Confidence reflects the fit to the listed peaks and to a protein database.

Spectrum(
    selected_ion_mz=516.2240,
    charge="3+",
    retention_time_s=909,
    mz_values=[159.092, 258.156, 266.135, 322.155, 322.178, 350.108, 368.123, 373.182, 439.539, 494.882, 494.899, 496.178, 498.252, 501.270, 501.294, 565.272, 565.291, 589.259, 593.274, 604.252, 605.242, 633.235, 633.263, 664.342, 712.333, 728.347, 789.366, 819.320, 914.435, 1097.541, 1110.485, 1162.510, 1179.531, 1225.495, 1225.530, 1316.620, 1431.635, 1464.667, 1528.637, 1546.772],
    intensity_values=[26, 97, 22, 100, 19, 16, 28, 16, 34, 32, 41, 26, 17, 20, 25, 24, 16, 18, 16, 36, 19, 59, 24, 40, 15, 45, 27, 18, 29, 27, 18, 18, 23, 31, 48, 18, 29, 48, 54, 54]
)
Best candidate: DDHQHWYKDM(ox)R 0.99
Molecular formula: C66H91N21O21S; Theoretical neutral mass: 1545.6419 Da; Mass error: +5.3 ppm; Bond coverage: 9 of 10; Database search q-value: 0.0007; Precursor neutral mass: 1545.650 Da; Residues whose order the peaks leave open: M10-R11
Annotation: {"322.16": "y2", "258.16": "y2-CH4SO", "633.24": "b5", "728.35": "y5", "664.34": "y5-CH4SO", "604.25": "b9-H2O²⁺", "439.54": "y9³⁺", "1225.50": "b9", "914.44": "y6", "1431.64": "y10", "368.12": "b3", "159.09": "imm W", "496.18": "b4", "565.27": "y4", "1179.53": "y8", "605.24": "a5", "819.32": "b6", "1316.62": "y9", "589.26": "internal HQHW", "1162.51": "y8-NH3", "1110.49": "b8", "373.18": "y3-CH4SO", "593.27": "internal WYKD", "350.11": "b3-H2O"}

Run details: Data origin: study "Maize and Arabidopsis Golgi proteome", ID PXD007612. The study's record names Arabidopsis thaliana and Zea mays. Digestion of the proteins employed trypsin. Instrument used: TripleTOF 5600.